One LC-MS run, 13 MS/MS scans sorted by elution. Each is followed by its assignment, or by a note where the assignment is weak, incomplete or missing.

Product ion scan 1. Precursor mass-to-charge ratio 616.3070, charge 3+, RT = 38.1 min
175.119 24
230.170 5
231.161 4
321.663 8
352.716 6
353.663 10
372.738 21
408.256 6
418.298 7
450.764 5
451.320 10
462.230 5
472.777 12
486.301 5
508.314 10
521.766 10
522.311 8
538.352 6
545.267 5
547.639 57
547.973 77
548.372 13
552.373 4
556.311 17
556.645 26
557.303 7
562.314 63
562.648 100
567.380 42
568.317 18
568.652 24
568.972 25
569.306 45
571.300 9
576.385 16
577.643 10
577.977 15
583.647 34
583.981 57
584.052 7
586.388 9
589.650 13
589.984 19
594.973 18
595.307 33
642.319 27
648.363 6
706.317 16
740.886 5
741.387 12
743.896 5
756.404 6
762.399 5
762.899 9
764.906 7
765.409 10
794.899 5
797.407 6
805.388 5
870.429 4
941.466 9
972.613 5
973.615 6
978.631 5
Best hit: (+304.21)-RLTS(+79.97)AEVPM(+15.99)ATDR
Assignment confidence: 85%
Runners-up: (+304.21)-RLT(+79.97)SAEVPM(+15.99)ATDR - 15%
Matched intensity: 31%; Bonds covered: 5 of 12; Protein: Rho family-interacting cell polarization regulator 2 (RIPOR2, Q9Y4F9); Location: 570-582
Peak annotations under the best match: 175.119 -> y1, 231.161 -> b1 2+, 321.663 -> y6-CH4SO 2+, 353.663 -> y6 2+, 372.738 -> b4-H3PO4 2+, 408.256 -> b5-H3PO4 2+, 462.230 -> y4, 472.777 -> b6-H3PO4 2+, 521.766 -> b6 2+, 522.311 -> b7-H3PO4 2+, 545.267 -> y5-CH4SO, 571.300 -> b7 2+, 583.647 -> prec-H3PO4 3+, 583.981 -> prec-H3PO4 3+ iso1, 594.973 -> prec-CH4SO 3+, 595.307 -> prec-CH4SO 3+ iso1, 642.319 -> y6-CH4SO, 706.317 -> y6, 741.387 -> y7-CH4SO, 805.388 -> y7, 870.429 -> y8-CH4SO, 941.466 -> y9-CH4SO

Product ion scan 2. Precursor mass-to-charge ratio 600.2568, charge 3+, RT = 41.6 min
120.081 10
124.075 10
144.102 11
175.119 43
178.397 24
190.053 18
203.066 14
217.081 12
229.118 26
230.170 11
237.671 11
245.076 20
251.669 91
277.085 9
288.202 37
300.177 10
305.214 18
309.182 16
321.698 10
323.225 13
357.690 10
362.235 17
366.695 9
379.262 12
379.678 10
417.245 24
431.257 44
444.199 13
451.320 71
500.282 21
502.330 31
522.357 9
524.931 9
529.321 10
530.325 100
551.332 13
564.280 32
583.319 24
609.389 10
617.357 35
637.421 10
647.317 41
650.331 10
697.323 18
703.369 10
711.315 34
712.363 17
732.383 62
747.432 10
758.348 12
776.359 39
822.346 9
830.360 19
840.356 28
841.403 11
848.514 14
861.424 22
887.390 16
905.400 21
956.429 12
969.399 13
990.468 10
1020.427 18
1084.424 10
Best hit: (+304.21)-GS(+79.97)VSDEEM(+15.99)M(+15.99)ELR
Assignment confidence: 99%
Matched intensity: 56%; Bonds covered: 9 of 11; Protein: Plastin-2 (LCP1, P13796); Location: 4-15
Peak annotations: 175.119 -> y1, 203.066 -> int. SD, 217.081 -> int. DE-CO, 245.076 -> int. DE, 277.085 -> int. EM(+15.99), 288.202 -> y2, 305.214 -> whole tag, 362.235 -> b1, 417.245 -> y3, 431.257 -> b2-H3PO4, 500.282 -> y4-CH4SO, 530.325 -> b3-H3PO4, 564.280 -> y4, 617.357 -> b4-H3PO4, 647.317 -> y5-CH4SO, 697.323 -> b4-H2O, 711.315 -> y5, 732.383 -> b5-H3PO4, 776.359 -> y6-CH4SO, 822.346 -> y6-H2O, 830.360 -> b5, 840.356 -> y6, 861.424 -> b6-H3PO4, 905.400 -> y7-CH4SO, 969.399 -> y7, 990.468 -> b7-H3PO4, 1020.427 -> y8-CH4SO, 1084.424 -> y8

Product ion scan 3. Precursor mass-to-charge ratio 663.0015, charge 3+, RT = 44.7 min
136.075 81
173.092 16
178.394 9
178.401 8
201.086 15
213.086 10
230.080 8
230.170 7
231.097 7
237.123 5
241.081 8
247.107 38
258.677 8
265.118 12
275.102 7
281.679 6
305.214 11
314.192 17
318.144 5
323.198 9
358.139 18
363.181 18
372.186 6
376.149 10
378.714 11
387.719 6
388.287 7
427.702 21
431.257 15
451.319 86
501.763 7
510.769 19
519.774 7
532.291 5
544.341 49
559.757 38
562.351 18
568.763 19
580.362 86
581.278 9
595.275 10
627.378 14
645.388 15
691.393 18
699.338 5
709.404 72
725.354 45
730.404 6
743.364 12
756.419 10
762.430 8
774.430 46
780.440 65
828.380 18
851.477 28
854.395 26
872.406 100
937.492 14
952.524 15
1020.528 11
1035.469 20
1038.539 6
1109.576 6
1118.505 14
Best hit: (+304.21)-GS(+79.97)ITEYTAAEEK(+304.21)
Assignment confidence: 99%
Matched intensity: 73%; Bonds covered: 8 of 11; Protein: BCL2/adenovirus E1B 19 kDa protein-interacting protein 2 (BNIP2, Q12982); Location: 113-124
Peak annotations: 136.075 -> immonium Y, 173.092 -> int. TA, 201.086 -> int. AE, 213.086 -> int. TE-H2O, 231.097 -> int. TE, 237.123 -> int. YT-CO, 247.107 -> int. YT-H2O, 265.118 -> int. YT, 281.679 -> y2-H2O 2+, 305.214 -> whole tag, 431.257 -> b2-H3PO4, 451.319 -> y1, 544.341 -> b3-H3PO4, 562.351 -> y2-H2O, 580.362 -> y2, 645.388 -> b4-H3PO4, 691.393 -> y3-H2O, 709.404 -> y3, 725.354 -> b4-H2O, 743.364 -> b4, 762.430 -> y4-H2O, 774.430 -> b5-H3PO4, 780.440 -> y4, 851.477 -> y5, 854.395 -> b5-H2O, 872.406 -> b5, 937.492 -> b6-H3PO4, 952.524 -> y6, 1035.469 -> b6, 1038.539 -> b7-H3PO4, 1109.576 -> b8-H3PO4, 1118.505 -> b7-H2O

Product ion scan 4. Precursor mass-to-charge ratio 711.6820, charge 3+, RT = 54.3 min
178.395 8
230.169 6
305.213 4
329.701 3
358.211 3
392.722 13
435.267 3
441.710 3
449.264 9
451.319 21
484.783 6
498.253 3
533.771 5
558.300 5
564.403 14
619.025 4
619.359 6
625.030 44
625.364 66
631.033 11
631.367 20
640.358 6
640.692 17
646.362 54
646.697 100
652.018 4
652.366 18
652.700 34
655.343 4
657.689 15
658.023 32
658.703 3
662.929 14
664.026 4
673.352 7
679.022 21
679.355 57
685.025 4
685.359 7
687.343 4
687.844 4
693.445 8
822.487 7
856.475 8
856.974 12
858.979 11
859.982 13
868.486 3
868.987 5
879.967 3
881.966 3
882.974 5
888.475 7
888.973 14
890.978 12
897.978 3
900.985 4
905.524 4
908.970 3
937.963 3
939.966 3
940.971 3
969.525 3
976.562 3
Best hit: (+304.21)-S(+79.97)RQGS(+79.97)LAM(+15.99)EELK(+304.21)
Assignment confidence: 90%
Matched intensity: 13%; Bonds covered: 5 of 11; Protein: Leukosialin (SPN, P16150); Location: 351-362
Peak annotations: 305.213 -> whole tag, 329.701 -> b3-H3PO4 2+, 358.211 -> b4-H3PO4 2+, 441.710 -> b5-H3PO4 2+, 451.319 -> y1, 498.253 -> b6-H3PO4 2+, 533.771 -> b7-H3PO4 2+, 564.403 -> y2, 679.022 -> prec-H3PO4 3+, 693.445 -> y3, 822.487 -> y4, 905.524 -> y5-CH4SO, 969.525 -> y5, 976.562 -> y6-CH4SO

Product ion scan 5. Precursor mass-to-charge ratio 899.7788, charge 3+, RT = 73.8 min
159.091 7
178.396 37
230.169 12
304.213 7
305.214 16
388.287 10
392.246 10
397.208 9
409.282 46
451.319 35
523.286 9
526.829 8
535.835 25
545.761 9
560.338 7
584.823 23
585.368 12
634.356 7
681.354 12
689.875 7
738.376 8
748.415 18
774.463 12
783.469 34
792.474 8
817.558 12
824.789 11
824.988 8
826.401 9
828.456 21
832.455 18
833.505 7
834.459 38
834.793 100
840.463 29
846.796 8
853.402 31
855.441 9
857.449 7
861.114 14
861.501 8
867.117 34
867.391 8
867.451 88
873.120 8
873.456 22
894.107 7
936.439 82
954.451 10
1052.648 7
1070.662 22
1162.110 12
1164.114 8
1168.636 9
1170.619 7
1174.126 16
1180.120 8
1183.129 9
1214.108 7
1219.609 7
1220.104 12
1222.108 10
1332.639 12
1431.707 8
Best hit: (+304.21)-SMGTGDT(+79.97)PGLEVPSS(+79.97)PLRK(+304.21)
Assignment confidence: 90%
Runners-up: (+304.21)-SMGTGDT(+79.97)PGLEVPS(+79.97)SPLRK(+304.21) - 10%
Matched intensity: 52%; Bonds covered: 11 of 18; Protein: Zinc finger C3HC-type protein 1 (ZC3HC1, Q86WB0); Location: 381-399
Peak annotations under the best match: 304.213 -> y2 2+, 305.214 -> whole tag, 392.246 -> b1, 397.208 -> int. PGLE, 409.282 -> y4 2+, 451.319 -> y1, 523.286 -> b2, 535.835 -> y7-H3PO4 2+, 584.823 -> y7 2+, 585.368 -> y8-H3PO4 2+, 634.356 -> y8 2+, 681.354 -> b4, 689.875 -> y9-H2O 2+, 738.376 -> b5, 783.469 -> y12-H3PO4 2+, 817.558 -> y4, 832.455 -> y12 2+, 853.402 -> b6, 867.117 -> prec-H3PO4 3+, 867.451 -> prec-H3PO4 3+ iso1, 894.107 -> prec-NH3 3+, 936.439 -> b7-H3PO4, 1070.662 -> y7-H3PO4, 1168.636 -> y7, 1332.639 -> b11-H3PO4, 1431.707 -> b12-H3PO4

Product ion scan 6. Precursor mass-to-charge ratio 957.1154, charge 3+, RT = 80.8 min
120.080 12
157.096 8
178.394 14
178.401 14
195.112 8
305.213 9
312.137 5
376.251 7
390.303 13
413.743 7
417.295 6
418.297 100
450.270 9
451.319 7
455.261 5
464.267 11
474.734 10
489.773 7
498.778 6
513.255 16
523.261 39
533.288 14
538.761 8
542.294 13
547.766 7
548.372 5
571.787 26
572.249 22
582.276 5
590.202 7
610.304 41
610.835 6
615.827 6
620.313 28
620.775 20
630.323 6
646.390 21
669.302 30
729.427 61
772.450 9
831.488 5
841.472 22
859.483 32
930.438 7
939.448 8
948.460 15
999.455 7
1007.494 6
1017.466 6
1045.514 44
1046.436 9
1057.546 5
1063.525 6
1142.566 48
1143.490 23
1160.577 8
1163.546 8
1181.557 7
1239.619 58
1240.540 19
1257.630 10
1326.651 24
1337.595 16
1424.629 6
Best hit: (+304.21)-IPMT(+79.97)PTSSFVSPPPPTAS(+79.97)PHSNR
Assignment confidence: 85%
Runners-up: (+304.21)-IPMT(+79.97)PTSSFVSPPPPT(+79.97)ASPHSNR - 5%
Matched intensity: 70%; Bonds covered: 9 of 22; Protein: Interferon regulatory factor 2-binding protein 2 (IRF2BP2, Q7Z5L9); Location: 389-411
Peak annotations under the best match: 120.080 -> immonium F, 195.112 -> int. PP, 305.213 -> whole tag, 390.303 -> a1, 418.297 -> b1, 474.734 -> y9-H3PO4 2+, 513.255 -> y4, 523.261 -> y10-H3PO4 2+, 571.787 -> y11-H3PO4 2+, 572.249 -> y10 2+, 610.304 -> y5, 620.313 -> y12-H3PO4 2+, 620.775 -> y11 2+, 646.390 -> b3, 669.302 -> y12 2+, 729.427 -> b4-H3PO4, 948.460 -> y9-H3PO4, 1007.494 -> b6-H2O, 1045.514 -> y10-H3PO4, 1046.436 -> y9, 1142.566 -> y11-H3PO4, 1143.490 -> y10, 1181.557 -> b8-H2O, 1239.619 -> y12-H3PO4, 1240.540 -> y11, 1326.651 -> y13-H3PO4, 1337.595 -> y12, 1424.629 -> y13

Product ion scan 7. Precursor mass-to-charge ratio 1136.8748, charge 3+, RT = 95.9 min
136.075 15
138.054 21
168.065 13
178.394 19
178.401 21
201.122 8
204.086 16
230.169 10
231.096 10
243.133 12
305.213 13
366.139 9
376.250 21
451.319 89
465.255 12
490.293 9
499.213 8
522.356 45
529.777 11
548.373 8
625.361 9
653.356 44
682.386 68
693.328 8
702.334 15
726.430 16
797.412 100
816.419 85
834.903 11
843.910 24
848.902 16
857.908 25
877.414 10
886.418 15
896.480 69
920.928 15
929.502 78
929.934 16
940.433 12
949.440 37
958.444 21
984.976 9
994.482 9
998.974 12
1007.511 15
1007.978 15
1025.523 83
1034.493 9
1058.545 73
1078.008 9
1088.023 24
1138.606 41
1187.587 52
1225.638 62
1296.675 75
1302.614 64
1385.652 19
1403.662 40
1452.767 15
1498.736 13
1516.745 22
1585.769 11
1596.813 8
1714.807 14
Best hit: (+304.21)-AGGYYLEEDTLS(+79.97)EGSGVASLEVDC(+57.02)AK(+304.21)
Assignment confidence: 95%
Matched intensity: 72%; Bonds covered: 21 of 25; Protein: Rho GTPase-activating protein 30 (ARHGAP30, Q7Z6I6); Location: 851-876
Peak annotations: 136.075 -> immonium Y, 201.122 -> int. SL, 243.133 -> int. LE, 305.213 -> whole tag, 376.250 -> b1, 451.319 -> y1, 490.293 -> b3, 522.356 -> y2, 625.361 -> a4, 653.356 -> b4, 682.386 -> y3, 797.412 -> y4, 816.419 -> b5, 896.480 -> y5, 929.502 -> b6, 1007.511 -> y6-H2O, 1025.523 -> y6, 1058.545 -> b7, 1138.606 -> y7, 1187.587 -> b8, 1225.638 -> y8, 1296.675 -> y9, 1302.614 -> b9, 1385.652 -> b10-H2O, 1403.662 -> b10, 1452.767 -> y11, 1498.736 -> b11-H2O, 1516.745 -> b11, 1585.769 -> b12-H3PO4, 1596.813 -> y13, 1714.807 -> b13-H3PO4

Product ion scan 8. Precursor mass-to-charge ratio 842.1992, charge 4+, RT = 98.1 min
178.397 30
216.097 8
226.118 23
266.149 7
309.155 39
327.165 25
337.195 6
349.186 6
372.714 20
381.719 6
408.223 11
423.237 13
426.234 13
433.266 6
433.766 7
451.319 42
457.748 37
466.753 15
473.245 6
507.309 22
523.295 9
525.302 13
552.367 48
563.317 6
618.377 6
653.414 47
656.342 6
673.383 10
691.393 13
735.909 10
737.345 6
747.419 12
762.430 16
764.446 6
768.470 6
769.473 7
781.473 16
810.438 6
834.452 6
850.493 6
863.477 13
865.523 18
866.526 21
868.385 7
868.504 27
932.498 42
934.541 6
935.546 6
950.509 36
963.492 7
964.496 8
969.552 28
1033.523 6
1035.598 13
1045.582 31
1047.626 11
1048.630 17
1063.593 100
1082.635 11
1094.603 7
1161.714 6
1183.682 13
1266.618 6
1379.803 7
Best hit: (+304.21)-TTPSATSLPQT(+79.97)VVMTSPVTLTSQTTK(+304.21)
Assignment confidence: 60%
Runners-up: (+304.21)-TTPSATSLPQTVVMTS(+79.97)PVTLTSQTTK(+304.21) - 25%
Protein: Cyclic AMP-dependent transcription factor ATF-1 (ATF1, P18846); Location: 183-208
Peak annotations under the best match: 216.097 -> int. SQ, 226.118 -> int. PQ, 426.234 -> int. SLPQ, 451.319 -> y1, 507.309 -> b2, 552.367 -> y2, 653.414 -> y3, 673.383 -> b4-H2O, 691.393 -> b4, 762.430 -> b5, 764.446 -> y4-NH3, 781.473 -> y4, 850.493 -> y5-H2O, 863.477 -> b6, 868.504 -> y5, 932.498 -> b7-H2O, 950.509 -> b7, 969.552 -> y6, 1035.598 -> a8, 1045.582 -> b8-H2O, 1063.593 -> b8, 1082.635 -> y7, 1183.682 -> y8, 1379.803 -> y10

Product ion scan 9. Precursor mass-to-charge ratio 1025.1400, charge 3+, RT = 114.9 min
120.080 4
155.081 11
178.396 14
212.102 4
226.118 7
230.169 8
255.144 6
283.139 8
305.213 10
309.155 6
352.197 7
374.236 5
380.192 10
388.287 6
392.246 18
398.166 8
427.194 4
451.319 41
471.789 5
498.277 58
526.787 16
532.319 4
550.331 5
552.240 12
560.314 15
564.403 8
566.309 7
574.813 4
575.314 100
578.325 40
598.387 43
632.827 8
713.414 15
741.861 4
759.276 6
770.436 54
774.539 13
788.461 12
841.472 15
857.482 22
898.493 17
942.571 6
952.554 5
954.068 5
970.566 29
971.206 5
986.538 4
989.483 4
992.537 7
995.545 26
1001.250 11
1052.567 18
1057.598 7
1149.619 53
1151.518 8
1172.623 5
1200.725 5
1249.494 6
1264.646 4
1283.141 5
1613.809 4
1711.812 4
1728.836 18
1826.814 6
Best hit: (+304.21)-SWPLS(+79.97)ISDS(+79.97)DSGLDPGPGAGDFK(+304.21)
Assignment confidence: 45%
Runners-up: (+304.21)-SWPLS(+79.97)ISDSDS(+79.97)GLDPGPGAGDFK(+304.21) - 35%; (+304.21)-SWPLSIS(+79.97)DS(+79.97)DSGLDPGPGAGDFK(+304.21) - 10%; (+304.21)-SWPLSIS(+79.97)DSDS(+79.97)GLDPGPGAGDFK(+304.21) - 5%
Protein: Rho GTPase-activating protein 45 (ARHGAP45, Q92619); Location: 619-641
Peak annotations under the best match: 120.080 -> immonium F, 155.081 -> int. PG, 212.102 -> int. GPG, 226.118 -> int. PGA, 283.139 -> int. GPGA, 305.213 -> whole tag, 309.155 -> int. PGPG, 380.192 -> int. PGPGA, 392.246 -> b1, 398.166 -> int. PGAGD, 451.319 -> y1, 498.277 -> y7 2+, 526.787 -> y8 2+, 550.331 -> a2, 560.314 -> b2-H2O, 566.309 -> y9-H2O 2+, 575.314 -> y9 2+, 578.325 -> b2, 598.387 -> y2, 632.827 -> y10 2+, 713.414 -> y3, 770.436 -> y4, 788.461 -> b4, 841.472 -> y5, 857.482 -> b5-H3PO4, 898.493 -> y6, 970.566 -> b6-H3PO4, 995.545 -> y7, 1052.567 -> y8, 1057.598 -> b7-H3PO4, 1149.619 -> y9, 1172.623 -> b8-H3PO4, 1264.646 -> y10, 1826.814 -> b14-H3PO4

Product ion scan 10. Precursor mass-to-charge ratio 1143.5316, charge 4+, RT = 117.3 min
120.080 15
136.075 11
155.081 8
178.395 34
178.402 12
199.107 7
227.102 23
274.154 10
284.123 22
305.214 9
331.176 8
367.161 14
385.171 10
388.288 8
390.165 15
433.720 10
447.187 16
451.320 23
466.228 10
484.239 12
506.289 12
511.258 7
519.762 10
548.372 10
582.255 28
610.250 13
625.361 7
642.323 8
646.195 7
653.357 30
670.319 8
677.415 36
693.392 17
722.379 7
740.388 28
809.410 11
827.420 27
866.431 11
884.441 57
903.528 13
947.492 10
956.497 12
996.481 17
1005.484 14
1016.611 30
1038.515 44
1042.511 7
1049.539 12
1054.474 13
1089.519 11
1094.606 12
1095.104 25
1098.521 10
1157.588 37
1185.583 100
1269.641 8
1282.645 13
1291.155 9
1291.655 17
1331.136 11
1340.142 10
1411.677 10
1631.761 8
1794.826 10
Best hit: (+304.21)-SNFSSGPGFPEYGYPADTVWPAMEQVSS(+79.97)RPTS(+79.97)PEK(+304.21)
Assignment confidence: 40%
Runners-up: (+304.21)-SNFSSGPGFPEYGYPADTVWPAMEQVS(+79.97)SRPTS(+79.97)PEK(+304.21) - 40%
Peak annotations under the best match: 120.080 -> immonium F, 136.075 -> immonium Y, 155.081 -> int. GP, 199.107 -> int. PT, 227.102 -> int. PE, 284.123 -> int. PAD, 305.214 -> whole tag, 385.171 -> int. PADT, 390.165 -> int. PEY, 447.187 -> int. PEYG, 451.320 -> y1, 484.239 -> int. PADTV, 506.289 -> b2, 610.250 -> int. PEYGY, 625.361 -> a3, 653.357 -> b3, 670.319 -> int. PADTVW, 677.415 -> y3, 722.379 -> b4-H2O, 740.388 -> b4, 809.410 -> b5-H2O, 827.420 -> b5, 866.431 -> b6-H2O, 884.441 -> b6, 1005.484 -> y15-H3PO4 2+, 1038.515 -> b8, 1042.511 -> y6, 1054.474 -> y15 2+, 1098.521 -> y16-H3PO4 2+, 1157.588 -> a9, 1185.583 -> b9, 1282.645 -> b10, 1340.142 -> y21-H3PO4 2+, 1411.677 -> b11, 1631.761 -> b13, 1794.826 -> b14

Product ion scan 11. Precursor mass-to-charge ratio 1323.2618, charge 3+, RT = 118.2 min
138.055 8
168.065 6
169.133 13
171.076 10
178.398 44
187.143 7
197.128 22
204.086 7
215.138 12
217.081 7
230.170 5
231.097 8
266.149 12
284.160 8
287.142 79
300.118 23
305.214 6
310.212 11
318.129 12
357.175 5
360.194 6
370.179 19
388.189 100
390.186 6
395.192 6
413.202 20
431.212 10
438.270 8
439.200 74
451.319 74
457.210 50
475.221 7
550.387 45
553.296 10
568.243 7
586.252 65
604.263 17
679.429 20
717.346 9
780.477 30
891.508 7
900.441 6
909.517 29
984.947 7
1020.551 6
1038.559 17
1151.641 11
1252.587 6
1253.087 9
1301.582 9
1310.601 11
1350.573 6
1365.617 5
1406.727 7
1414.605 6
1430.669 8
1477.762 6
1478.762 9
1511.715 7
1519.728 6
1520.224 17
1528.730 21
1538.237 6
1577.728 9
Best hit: (+42.01)-MITSELPVLQDSTNETTAHS(+79.97)DAGS(+79.97)ELEETEVK(+304.21)
Assignment confidence: 30%
Runners-up: (+42.01)-MITSELPVLQDS(+79.97)TNETTAHSDAGS(+79.97)ELEETEVK(+304.21) - 20%; (+42.01)-MITSELPVLQDSTNETT(+79.97)AHSDAGS(+79.97)ELEETEVK(+304.21) - 15%; (+42.01)-MITSELPVLQDSTNET(+79.97)TAHSDAGS(+79.97)ELEETEVK(+304.21) - 10%
Peak annotations under the best match: 169.133 -> int. PV-CO, 187.143 -> int. IT-CO, 197.128 -> int. PV, 215.138 -> int. IT, 217.081 -> int. SE, 231.097 -> int. ET, 287.142 -> b2, 300.118 -> int. TSE-H2O, 305.214 -> whole tag, 310.212 -> int. LPV, 318.129 -> int. TSE, 357.175 -> int. LQD, 360.194 -> a3, 370.179 -> b3-H2O, 388.189 -> b3, 431.212 -> int. ITSE, 438.270 -> int. PVLQ, 451.319 -> y1, 457.210 -> b4-H2O, 475.221 -> b4, 550.387 -> y2, 553.296 -> int. PVLQD, 586.252 -> b5-H2O, 604.263 -> b5, 679.429 -> y3, 717.346 -> b6, 780.477 -> y4, 891.508 -> y5-H2O, 909.517 -> y5, 1020.551 -> y6-H2O, 1038.559 -> y6, 1151.641 -> y7, 1406.727 -> y10-H3PO4, 1430.669 -> y9-NH3, 1477.762 -> y11-H3PO4, 1478.762 -> y11-H3PO4 iso1

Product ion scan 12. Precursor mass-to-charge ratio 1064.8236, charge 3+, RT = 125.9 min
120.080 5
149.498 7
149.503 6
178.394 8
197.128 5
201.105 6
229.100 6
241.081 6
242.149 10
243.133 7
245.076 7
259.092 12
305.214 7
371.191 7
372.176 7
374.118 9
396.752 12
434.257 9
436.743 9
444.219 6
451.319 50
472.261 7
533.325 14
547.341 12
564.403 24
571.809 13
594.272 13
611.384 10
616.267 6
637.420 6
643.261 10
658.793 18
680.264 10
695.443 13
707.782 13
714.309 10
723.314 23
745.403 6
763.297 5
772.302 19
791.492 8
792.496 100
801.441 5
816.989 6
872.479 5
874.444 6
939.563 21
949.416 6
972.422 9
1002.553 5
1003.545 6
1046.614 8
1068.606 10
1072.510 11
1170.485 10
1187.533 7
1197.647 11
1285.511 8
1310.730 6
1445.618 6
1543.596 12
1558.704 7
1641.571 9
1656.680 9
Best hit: (+304.21)-ELS(+79.97)EES(+79.97)EDEELQLEEFPMLK(+304.21)
Assignment confidence: 99%
Matched intensity: 59%; Bonds covered: 12 of 19; Protein: DnaJ homolog subfamily C member 2 (DNAJC2, Q99543); Location: 58-77
Peak annotations: 120.080 -> immonium F, 201.105 -> int. PM-CO, 229.100 -> int. PM, 241.081 -> int. EE-H2O, 242.149 -> int. LQ, 243.133 -> int. EL, 245.076 -> int. ED, 259.092 -> int. EE, 305.214 -> whole tag, 371.191 -> int. ELQ, 372.176 -> int. EEL, 374.118 -> int. EDE, 396.752 -> y4 2+, 434.257 -> b1, 451.319 -> y1, 547.341 -> b2, 564.403 -> y2, 695.443 -> y3, 745.403 -> b4-H3PO4, 792.496 -> y4, 874.444 -> b5-H3PO4, 939.563 -> y5, 972.422 -> b5, 1068.606 -> y6, 1170.485 -> b7-H3PO4, 1197.647 -> y7, 1285.511 -> b8-H3PO4, 1310.730 -> y8, 1543.596 -> b10-H3PO4, 1641.571 -> b10, 1656.680 -> b11-H3PO4

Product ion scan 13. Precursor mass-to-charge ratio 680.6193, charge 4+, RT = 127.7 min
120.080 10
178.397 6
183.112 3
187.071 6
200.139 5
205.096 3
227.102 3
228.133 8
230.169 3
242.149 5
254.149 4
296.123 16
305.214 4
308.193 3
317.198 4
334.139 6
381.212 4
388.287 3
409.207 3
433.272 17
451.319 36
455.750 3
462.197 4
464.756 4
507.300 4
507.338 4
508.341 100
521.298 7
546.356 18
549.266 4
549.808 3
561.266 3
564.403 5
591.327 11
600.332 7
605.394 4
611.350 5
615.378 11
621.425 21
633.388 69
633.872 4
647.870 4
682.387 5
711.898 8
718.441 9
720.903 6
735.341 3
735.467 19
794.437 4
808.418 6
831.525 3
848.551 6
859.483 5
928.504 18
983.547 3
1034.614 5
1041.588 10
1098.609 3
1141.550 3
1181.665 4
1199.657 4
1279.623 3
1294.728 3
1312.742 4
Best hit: (+304.21)-QLSPES(+79.97)LGTLQFGELNLGK(+304.21)
Assignment confidence: 99%
Matched intensity: 72%; Bonds covered: 10 of 18; Protein: Microtubule-associated protein 1A (MAP1A, P78559); Location: 1216-1234
Peak annotations: 120.080 -> immonium F, 187.071 -> int. GE, 200.139 -> int. LN-CO, 205.096 -> int. FG, 227.102 -> int. PE, 228.133 -> int. LN, 242.149 -> int. LQ, 305.214 -> whole tag, 334.139 -> int. FGE, 433.272 -> b1, 451.319 -> y1, 462.197 -> int. QFGE, 508.341 -> y2, 546.356 -> b2, 605.394 -> a3, 615.378 -> b3-H2O, 621.425 -> y3, 633.388 -> b3, 718.441 -> y4-NH3, 735.467 -> y4, 831.525 -> y5-NH3, 848.551 -> y5, 859.483 -> b5, 928.504 -> b6-H3PO4, 1034.614 -> y7, 1041.588 -> b7-H3PO4, 1098.609 -> b8-H3PO4, 1199.657 -> b9-H3PO4, 1279.623 -> b9-H2O, 1312.742 -> b10-H3PO4

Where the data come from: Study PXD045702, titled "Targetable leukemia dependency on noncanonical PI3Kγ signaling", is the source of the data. Sample organism: Homo sapiens. Sample conditions: extract: phosphopeptide enrichment (Fe-NTA). Protease: trypsin. Instrument: Orbitrap Fusion Lumos, HCD.